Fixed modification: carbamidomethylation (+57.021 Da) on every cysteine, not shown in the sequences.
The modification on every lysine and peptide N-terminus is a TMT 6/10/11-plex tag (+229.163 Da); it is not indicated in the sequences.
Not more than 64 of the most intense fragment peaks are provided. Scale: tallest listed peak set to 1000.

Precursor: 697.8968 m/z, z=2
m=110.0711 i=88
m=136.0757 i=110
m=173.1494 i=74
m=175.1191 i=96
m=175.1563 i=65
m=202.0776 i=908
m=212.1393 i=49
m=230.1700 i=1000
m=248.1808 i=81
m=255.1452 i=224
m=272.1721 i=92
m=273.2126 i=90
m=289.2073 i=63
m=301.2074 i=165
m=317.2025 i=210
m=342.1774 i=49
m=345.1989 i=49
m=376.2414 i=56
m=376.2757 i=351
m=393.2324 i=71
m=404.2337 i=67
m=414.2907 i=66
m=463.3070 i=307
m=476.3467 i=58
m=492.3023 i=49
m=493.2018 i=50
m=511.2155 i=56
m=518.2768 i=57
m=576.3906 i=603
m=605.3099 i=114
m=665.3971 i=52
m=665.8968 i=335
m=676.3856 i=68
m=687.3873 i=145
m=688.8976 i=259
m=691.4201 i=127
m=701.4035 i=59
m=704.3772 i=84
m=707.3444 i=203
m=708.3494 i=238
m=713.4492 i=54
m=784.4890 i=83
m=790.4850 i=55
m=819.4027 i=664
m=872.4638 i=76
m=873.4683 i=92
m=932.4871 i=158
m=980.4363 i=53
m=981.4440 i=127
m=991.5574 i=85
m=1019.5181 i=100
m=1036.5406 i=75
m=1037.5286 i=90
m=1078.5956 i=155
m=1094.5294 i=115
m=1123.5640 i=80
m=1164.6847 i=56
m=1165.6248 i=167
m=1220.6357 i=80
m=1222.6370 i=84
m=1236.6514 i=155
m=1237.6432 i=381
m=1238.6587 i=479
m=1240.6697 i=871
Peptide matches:
* SSGGSVDISK - high
Mods: only the fixed ones; Calculated mass: 1393.7819 Da; Matched intensity: 41%; Backbone bonds with an ion: 8 of 9; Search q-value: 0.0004; Measured neutral mass: 1393.779 Da; Stretches of unproven order: none
Peaks accounted for: 230.1700 = cleaved tag | 289.2073 = a1 | 317.2025 = b1 | 376.2414 = a2 | 376.2757 = y1 | 404.2337 = b2 | 463.3070 = y2 | 518.2768 = b4 | 576.3906 = y3 | 605.3099 = b5 | 676.3856 = a6 | 688.8976 = prec-H2O^2+ | 691.4201 = y4 | 704.3772 = b6 | 790.4850 = y5 | 819.4027 = b7 | 932.4871 = b8 | 991.5574 = y8 | 1019.5181 = b9 | 1078.5956 = y9

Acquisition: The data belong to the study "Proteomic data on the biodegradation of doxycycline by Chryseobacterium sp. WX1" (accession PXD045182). Taxonomy: Chryseobacterium sp. P567. The sample: strain: WX1; material: cells; time: 24 h; medium: doxycycline degradation medium. Enzyme: trypsin. Data were collected with HCD fragmentation on Orbitrap Exploris 480.